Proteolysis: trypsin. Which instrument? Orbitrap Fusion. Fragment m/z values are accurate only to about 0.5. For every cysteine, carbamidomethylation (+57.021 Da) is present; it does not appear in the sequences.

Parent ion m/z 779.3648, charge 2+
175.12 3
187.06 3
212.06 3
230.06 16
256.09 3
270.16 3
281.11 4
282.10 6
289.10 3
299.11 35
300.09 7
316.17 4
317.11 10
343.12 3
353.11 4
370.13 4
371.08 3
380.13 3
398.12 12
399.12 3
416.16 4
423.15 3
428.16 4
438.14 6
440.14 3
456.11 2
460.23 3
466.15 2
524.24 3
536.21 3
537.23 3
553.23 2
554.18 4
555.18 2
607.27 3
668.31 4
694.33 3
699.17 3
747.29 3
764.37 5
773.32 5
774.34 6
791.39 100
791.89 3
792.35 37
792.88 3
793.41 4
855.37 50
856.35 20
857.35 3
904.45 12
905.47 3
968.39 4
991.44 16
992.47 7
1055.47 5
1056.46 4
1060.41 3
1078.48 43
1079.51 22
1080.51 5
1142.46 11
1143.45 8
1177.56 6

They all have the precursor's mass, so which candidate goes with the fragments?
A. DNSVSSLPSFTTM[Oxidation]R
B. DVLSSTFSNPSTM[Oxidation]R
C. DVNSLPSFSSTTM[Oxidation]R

It's A: DNSVSSLPSFTTM[Oxidation]R. For the b and y ions, the match counts are 11 for A, 5 for B and 5 for C.

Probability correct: 99%
Peak identities: 175.12 y1 | 423.15 y3 | 524.24 y4 | 855.37 y7 | 428.16 y7++ | 968.39 y8 | 1055.47 y9 | 1142.46 y10 | 230.06 b2 | 317.11 b3 | 416.16 b4 | 212.06 b2-H2O | 299.11 b3-H2O | 398.12 b4-H2O | 289.10 a3 | 856.35 y7 M+1 | 1056.46 y9 M+1 | 1143.45 y10 M+1